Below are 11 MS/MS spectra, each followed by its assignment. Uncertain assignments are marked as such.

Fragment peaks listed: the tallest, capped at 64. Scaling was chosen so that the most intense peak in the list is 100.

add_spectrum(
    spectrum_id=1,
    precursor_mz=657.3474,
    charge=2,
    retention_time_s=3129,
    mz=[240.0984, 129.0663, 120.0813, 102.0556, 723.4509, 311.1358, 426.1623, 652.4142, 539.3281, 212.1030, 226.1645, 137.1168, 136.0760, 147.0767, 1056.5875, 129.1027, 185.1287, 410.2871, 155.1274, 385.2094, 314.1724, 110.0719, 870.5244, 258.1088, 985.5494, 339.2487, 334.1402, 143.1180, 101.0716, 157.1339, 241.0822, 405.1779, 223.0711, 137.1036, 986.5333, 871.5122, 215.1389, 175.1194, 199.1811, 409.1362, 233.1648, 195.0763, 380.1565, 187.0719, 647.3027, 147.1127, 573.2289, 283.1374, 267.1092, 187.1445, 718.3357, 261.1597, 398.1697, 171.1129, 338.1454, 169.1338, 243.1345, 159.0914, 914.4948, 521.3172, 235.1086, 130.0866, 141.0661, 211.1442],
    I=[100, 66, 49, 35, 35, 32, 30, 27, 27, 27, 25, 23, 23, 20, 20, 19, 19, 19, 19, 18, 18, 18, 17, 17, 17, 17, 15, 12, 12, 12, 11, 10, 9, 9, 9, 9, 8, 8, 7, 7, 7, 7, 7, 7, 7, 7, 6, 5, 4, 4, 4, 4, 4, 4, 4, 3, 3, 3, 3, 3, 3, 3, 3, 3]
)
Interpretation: EQADFALEALAK(+8.01), probability 50%; else EQADFAIEALAK(+8.01), probability 50%
I/L variants: identical fragment masses.
Neutral mass: 1312.680 Da
Ion assignments (best match):
ion	m/z
Q immonium	101.0716
a1	102.0556
F immonium	120.0813
y1-H2O	137.1168
y1	155.1274
internal AL-CO	157.1339
internal AL	185.1287
internal AD	187.0719
internal LE-CO	215.1389
y2	226.1645
b2-H2O	240.0984
b2-NH3	241.0822
internal LE	243.1345
b2	258.1088
b3-H2O	311.1358
internal ALE	314.1724
internal ADF	334.1402
y3	339.2487
internal ALEA	385.2094
internal ADFA	405.1779
y4	410.2871
b4-H2O	426.1623
y5-H2O	521.3172
y5	539.3281
b5-H2O	573.2289
y6	652.4142
y7	723.4509
y8	870.5244
y9	985.5494
y10	1056.5875

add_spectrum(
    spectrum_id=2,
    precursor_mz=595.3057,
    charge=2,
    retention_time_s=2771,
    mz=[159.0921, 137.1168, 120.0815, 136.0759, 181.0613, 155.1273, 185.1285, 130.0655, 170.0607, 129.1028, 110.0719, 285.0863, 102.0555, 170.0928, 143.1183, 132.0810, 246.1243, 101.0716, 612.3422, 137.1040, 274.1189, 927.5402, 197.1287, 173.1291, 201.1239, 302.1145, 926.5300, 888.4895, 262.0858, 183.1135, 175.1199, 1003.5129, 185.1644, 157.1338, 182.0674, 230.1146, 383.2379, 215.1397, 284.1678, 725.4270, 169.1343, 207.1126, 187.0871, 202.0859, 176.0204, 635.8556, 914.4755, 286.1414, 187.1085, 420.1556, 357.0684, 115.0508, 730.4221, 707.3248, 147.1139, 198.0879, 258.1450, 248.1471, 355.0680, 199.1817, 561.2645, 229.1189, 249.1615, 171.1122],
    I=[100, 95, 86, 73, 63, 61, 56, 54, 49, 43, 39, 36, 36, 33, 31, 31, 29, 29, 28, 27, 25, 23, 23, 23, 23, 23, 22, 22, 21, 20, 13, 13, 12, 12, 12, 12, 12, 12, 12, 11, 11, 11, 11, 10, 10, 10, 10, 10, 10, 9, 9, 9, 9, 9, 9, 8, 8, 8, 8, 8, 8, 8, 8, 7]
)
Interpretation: WDYLTQVEK(+8.01), probability 95%
Matched intensity: 34%
Protein match: Calcyclin-binding protein (CACYBP, Q9HB71)
Neutral mass: 1188.597 Da
Order taken from the database: T5-Q6
Ion assignments:
ion	m/z
Q immonium	101.0716
E immonium	102.0555
Y immonium	136.0759
y1-H2O	137.1168
y1	155.1273
W immonium	159.0921
a2	274.1189
y2	284.1678
b2	302.1145
y3	383.2379
y5	612.3422
y6	725.4270
y7	888.4895
y8	1003.5129

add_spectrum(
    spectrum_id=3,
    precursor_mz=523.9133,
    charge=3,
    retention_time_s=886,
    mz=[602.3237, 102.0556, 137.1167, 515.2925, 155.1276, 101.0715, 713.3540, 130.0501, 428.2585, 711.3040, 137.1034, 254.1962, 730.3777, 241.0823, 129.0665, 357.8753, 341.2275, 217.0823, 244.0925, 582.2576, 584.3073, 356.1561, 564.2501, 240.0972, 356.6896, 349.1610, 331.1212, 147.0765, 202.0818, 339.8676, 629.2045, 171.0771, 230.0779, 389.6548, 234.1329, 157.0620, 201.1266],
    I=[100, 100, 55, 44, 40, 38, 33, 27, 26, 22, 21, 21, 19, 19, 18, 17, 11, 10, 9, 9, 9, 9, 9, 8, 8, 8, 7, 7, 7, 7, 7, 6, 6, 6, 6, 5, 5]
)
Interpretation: NDK(+8.01)SEEEQSSSSVK(+8.01), probability 99%
Matched intensity: 77%
Protein match: Heterogeneous nuclear ribonucleoproteins C1/C2 (HNRNPC, P07910)
Neutral mass: 1568.718 Da
Order taken from the database: N1-D2, K3-E5
Ion assignments:
ion	m/z
Q immonium	101.0715
E immonium	102.0556
y1-H2O	137.1167
y1	155.1276
a2	202.0818
internal SE	217.0823
b2	230.0779
y2	254.1962
y3	341.2275
b3-NH3	349.1610
b6++	356.1561
y7-H2O++	356.6896
y4	428.2585
y5	515.2925
b5-H2O	564.2501
b5	582.2576
y6-H2O	584.3073
y6	602.3237
b6	711.3040
y7-NH3	713.3540
y7	730.3777

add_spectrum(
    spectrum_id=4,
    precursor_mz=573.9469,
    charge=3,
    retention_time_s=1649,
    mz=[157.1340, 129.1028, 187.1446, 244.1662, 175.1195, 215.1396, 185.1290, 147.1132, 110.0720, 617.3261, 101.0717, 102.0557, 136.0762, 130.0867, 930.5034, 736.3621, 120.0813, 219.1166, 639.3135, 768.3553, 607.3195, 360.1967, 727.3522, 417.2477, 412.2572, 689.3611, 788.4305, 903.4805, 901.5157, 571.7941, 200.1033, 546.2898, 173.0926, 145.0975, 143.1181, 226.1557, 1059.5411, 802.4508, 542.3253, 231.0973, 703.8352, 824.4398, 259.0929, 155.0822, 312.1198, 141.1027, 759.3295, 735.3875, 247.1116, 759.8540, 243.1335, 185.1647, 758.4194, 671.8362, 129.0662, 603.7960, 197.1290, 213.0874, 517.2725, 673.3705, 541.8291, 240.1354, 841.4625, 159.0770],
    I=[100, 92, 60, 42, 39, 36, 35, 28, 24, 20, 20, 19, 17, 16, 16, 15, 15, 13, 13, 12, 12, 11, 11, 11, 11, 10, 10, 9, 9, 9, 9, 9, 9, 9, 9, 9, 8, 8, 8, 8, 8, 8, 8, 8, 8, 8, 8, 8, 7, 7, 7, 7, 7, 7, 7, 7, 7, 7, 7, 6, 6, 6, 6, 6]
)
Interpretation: ALEEAM(+15.99)EQK(+57.02)AELER, probability 75%
Neutral mass: 1718.819 Da
Ion assignments:
ion	m/z
Q immonium	101.0717
E immonium	102.0557
a2	157.1340
y1	175.1195
b2	185.1290
y3	417.2477
y4	546.2898
y9-CH4SO++	571.7941
y9++	603.7960
y5	617.3261
y10++	639.3135
y11-CH4SO++	671.8362
y11++	703.8352
y12-CH4SO++	736.3621
y12++	768.3553
y6	802.4508
y7	930.5034
y8	1059.5411

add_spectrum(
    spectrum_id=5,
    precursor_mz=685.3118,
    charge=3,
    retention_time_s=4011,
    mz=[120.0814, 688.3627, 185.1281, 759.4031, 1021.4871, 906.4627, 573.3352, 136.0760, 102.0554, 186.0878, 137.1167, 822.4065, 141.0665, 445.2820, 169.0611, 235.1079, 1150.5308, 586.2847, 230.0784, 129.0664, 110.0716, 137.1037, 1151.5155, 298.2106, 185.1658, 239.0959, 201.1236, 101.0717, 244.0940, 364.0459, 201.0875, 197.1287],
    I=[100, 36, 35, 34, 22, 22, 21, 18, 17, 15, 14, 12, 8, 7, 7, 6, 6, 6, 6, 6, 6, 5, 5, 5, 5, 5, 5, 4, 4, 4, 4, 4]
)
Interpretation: GQNDLM(+15.99)GTAEDFADQFLR(+10.01), probability 99%
Matched intensity: 76%
Protein match: Surfeit locus protein 4 (SURF4, O15260)
Neutral mass: 2052.914 Da
Order taken from the database: G1-Q2, N3-A9
Ion assignments:
ion	m/z
Q immonium	101.0717
E immonium	102.0554
F immonium	120.0814
b2-NH3	169.0611
y1	185.1281
b2	186.0878
internal AE	201.0875
internal ND	230.0784
internal DQ	244.0940
y2	298.2106
y3	445.2820
y4	573.3352
y5	688.3627
y6	759.4031
y7	906.4627
y8	1021.4871
y9	1150.5308

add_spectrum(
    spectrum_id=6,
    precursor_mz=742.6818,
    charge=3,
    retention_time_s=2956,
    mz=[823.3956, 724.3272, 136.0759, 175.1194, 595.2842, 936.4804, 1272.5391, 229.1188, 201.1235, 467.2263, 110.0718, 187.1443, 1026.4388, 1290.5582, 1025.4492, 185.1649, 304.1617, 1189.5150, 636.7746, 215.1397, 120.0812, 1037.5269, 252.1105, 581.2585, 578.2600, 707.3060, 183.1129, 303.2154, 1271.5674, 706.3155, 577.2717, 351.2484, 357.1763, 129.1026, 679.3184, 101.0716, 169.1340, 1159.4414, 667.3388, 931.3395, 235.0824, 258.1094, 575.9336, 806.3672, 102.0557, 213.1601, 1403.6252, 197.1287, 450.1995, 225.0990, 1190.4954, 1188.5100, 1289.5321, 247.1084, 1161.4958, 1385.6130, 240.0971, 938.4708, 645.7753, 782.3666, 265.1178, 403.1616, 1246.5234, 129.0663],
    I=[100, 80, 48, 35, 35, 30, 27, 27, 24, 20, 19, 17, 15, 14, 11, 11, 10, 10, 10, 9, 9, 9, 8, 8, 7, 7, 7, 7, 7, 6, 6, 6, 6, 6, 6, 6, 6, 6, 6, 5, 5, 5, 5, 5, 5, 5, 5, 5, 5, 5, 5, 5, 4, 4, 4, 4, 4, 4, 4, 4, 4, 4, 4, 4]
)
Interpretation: ENISEWRNC(+57.02)TIVSPDAGGAK, carrying a sodium ion in place of a proton (+21.982 Da) at an undetermined site, probability 40%
Neutral mass: 2225.024 Da
Ion assignments:
ion	m/z
internal AG-CO	101.0716
a1	102.0557
internal AG	129.0663
y1-H2O	129.1026
internal IV-CO	185.1649
internal TI-CO	187.1443
internal TI-H2O	197.1287
y2-NH3	201.1235
internal IV	213.1601
internal TI	215.1397
b3	357.1763
internal SEW	403.1616
b10-H2O++	636.7746
y8-H2O	706.3155
y8-NH3	707.3060
y8	724.3272
y9-NH3	806.3672
y9	823.3956
y10	936.4804
y11	1037.5269
b9	1189.5150
b10-H2O	1272.5391
b10	1290.5582

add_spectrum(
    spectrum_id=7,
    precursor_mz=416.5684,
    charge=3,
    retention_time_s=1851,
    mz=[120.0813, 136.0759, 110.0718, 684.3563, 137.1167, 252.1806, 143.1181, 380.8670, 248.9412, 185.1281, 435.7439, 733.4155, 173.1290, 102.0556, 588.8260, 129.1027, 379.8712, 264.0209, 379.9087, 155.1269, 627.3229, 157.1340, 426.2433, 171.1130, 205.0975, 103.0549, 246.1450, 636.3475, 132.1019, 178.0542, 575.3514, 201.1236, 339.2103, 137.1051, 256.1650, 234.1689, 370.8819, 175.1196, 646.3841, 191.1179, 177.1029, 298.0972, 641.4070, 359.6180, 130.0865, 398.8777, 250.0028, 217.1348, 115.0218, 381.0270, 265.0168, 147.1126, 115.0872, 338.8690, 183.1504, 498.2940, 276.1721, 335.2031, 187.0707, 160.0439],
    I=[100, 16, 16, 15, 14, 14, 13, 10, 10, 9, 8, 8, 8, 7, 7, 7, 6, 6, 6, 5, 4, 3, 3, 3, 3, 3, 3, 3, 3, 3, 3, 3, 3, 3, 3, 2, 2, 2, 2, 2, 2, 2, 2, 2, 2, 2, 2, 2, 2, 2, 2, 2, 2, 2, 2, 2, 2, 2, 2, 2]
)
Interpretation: APR(+10.01)PFGSVSSPK(+8.01), probability 90%
Matched intensity: 40%
Protein match: PDZ and LIM domain protein 5 (PDLIM5, Q96HC4)
Neutral mass: 1246.683 Da
Order taken from the database: P2-R3, P4-G6, S7-V8
Ion assignments:
ion	m/z
F immonium	120.0813
y1-H2O	137.1167
y1	155.1269
y2-H2O	234.1689
y2	252.1806
b3	335.2031
y3	339.2103
y4	426.2433
y11++	588.8260
b6	636.3475

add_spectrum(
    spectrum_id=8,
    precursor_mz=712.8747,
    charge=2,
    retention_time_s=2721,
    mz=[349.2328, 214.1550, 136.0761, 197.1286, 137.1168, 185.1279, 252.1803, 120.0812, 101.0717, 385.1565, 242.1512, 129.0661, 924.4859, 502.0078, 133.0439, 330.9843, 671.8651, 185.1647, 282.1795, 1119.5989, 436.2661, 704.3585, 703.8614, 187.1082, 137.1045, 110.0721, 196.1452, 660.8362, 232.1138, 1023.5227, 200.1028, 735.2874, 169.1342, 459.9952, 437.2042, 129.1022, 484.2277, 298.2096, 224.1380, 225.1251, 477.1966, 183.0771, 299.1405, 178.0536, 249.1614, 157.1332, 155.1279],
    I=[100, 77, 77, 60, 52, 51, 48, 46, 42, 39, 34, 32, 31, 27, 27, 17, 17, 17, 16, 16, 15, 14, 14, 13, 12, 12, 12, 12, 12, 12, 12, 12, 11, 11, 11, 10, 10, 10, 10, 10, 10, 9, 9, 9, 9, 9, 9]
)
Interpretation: QIC(+57.02)VVM(+15.99)LESPPK(+8.01), probability 99%
Matched intensity: 49%
Neutral mass: 1423.735 Da
Order taken from the database: Q1-I2, C3-V4, V5-E8
Ion assignments:
ion	m/z
a1	101.0717
C(cam) immonium	133.0439
y1-H2O	137.1168
y1	155.1279
a2	214.1550
b2-H2O	224.1380
b2-NH3	225.1251
b2	242.1512
y2	252.1803
y3	349.2328
b3-NH3	385.1565
y4	436.2661
b4-NH3	484.2277
p-H2O++	703.8614
p-NH3++	704.3585
y8	924.4859
y10-CH4SO	1119.5989

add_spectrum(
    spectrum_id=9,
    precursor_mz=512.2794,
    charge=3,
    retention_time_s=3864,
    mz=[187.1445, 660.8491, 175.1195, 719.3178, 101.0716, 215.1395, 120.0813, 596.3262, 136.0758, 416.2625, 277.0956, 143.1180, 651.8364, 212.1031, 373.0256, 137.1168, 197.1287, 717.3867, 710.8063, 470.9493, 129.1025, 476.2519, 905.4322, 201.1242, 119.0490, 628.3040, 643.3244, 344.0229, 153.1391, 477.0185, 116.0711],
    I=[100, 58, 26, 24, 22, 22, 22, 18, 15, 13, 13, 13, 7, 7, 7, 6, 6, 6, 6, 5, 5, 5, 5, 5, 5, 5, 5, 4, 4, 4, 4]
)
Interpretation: TLELQGLINDLQR and a sodium ion in place of a proton (+21.982 Da), position not fixed by the fragments, probability 40%
Neutral mass: 1533.816 Da
Ion assignments:
ion	m/z
Q immonium	101.0716
y1	175.1195
a2	187.1445
b2-H2O	197.1287
b2	215.1395
y3	416.2625
y10++	596.3262
y11++	660.8491
y12++	717.3867

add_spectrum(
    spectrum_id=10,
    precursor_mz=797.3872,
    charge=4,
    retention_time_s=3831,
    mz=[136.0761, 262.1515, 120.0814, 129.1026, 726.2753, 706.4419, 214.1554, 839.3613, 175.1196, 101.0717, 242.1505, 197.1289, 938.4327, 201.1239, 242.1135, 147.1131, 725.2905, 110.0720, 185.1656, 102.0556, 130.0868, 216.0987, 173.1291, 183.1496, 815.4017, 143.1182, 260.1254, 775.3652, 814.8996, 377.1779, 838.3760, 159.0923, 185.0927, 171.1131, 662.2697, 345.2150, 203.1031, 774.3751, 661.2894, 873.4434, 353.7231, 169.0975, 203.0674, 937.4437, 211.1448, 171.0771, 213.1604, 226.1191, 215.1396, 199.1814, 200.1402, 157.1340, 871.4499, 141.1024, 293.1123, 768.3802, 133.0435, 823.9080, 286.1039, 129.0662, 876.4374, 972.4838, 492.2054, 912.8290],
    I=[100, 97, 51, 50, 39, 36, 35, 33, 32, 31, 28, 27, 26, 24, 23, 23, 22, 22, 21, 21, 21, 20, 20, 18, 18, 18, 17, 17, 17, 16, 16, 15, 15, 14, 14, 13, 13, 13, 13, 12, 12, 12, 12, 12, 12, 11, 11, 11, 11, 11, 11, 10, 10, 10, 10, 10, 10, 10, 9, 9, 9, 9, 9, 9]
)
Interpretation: QLYEEEIRELQSQISDTSVVLSM(+15.99)DN(+0.98)SR, probability 90%
Matched intensity: 42%
Protein match: Keratin, type II cytoskeletal 8 (KRT8, P05787)
Neutral mass: 3185.520 Da
Order taken from the database: Q1-L2, Y3-Q13, I14-V19, S22-M23
Ion assignments:
ion	m/z
a1	101.0717
E immonium	102.0556
Y immonium	136.0761
y1	175.1196
a2	214.1554
b2	242.1505
y2	262.1515
y3	377.1779
y4	492.2054
y6	726.2753
y7-CH4SO	775.3652
b13-H2O++	814.8996
b13-NH3++	815.4017
b13++	823.9080
y7	839.3613
b14-H2O++	871.4499
y8	938.4327
b16-H2O++	972.4838

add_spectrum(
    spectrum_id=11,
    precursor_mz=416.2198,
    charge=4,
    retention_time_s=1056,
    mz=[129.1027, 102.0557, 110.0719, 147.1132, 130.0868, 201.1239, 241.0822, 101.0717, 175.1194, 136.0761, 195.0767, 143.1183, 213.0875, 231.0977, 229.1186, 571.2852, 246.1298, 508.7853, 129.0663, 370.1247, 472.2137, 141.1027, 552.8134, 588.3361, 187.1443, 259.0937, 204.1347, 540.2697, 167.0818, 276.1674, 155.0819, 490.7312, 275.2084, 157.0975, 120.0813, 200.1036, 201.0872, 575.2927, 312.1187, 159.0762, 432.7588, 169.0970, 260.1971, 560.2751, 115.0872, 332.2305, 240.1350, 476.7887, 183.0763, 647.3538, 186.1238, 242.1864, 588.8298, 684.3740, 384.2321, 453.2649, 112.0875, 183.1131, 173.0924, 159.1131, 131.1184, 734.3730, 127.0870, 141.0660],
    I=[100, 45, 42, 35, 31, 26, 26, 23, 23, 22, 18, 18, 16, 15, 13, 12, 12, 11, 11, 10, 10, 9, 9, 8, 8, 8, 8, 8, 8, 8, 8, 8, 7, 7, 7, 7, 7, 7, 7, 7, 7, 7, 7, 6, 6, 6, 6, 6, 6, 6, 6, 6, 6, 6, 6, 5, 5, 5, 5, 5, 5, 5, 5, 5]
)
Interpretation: VEEEAAQKNM(+15.99)ALK(+57.02)K, probability 20%; else VEEEAAQK(+57.02)NM(+15.99)ALKK, probability 20%
Localization is not certain.
Neutral mass: 1660.850 Da
Ion assignments (best match):
ion	m/z
Q immonium	101.0717
E immonium	102.0557
y1-H2O	129.1027
y1-NH3	130.0868
y1	147.1132
a2	201.1239
b2	229.1186
y2	332.2305
y7++	453.2649
y8-NH3++	508.7853
y9++	552.8134
y10++	588.3361

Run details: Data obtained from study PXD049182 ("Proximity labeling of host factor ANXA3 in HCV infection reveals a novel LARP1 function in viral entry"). Recorded for this sample: organism: Homo sapiens; hepatitis C virus; strain: Huh7.5; material: cell lysate streptavidin pull-down; extract: biotinylated proteins, streptavidin enrichment, in-gel trypsin digest. Digested with trypsin. Mass spectrometer Q Exactive, fragmentation HCD.